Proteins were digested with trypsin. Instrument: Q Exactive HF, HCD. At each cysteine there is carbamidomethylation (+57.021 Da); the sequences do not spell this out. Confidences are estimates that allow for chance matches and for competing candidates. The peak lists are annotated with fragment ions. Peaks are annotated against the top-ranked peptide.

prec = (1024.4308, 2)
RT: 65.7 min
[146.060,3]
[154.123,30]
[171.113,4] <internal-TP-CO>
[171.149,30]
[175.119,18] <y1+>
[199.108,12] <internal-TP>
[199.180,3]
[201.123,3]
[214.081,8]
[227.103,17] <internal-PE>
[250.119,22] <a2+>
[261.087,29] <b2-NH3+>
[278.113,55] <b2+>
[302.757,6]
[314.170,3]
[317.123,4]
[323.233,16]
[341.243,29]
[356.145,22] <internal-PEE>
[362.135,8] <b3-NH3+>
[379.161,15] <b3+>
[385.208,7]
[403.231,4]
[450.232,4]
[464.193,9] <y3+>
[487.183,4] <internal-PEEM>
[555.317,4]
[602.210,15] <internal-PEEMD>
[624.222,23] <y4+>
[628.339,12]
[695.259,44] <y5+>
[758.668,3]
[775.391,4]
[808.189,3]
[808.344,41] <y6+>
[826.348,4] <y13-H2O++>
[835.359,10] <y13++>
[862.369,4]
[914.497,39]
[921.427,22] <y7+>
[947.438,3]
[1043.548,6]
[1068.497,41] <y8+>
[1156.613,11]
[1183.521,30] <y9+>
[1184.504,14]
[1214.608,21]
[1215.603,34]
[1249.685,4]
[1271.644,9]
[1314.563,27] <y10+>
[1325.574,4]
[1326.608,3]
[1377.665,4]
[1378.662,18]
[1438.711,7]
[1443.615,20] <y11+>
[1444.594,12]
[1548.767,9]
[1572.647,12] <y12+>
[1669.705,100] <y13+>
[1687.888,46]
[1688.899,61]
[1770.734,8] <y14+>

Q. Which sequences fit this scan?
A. NYTPEEMDFLLACCER
Est. probability: 0.99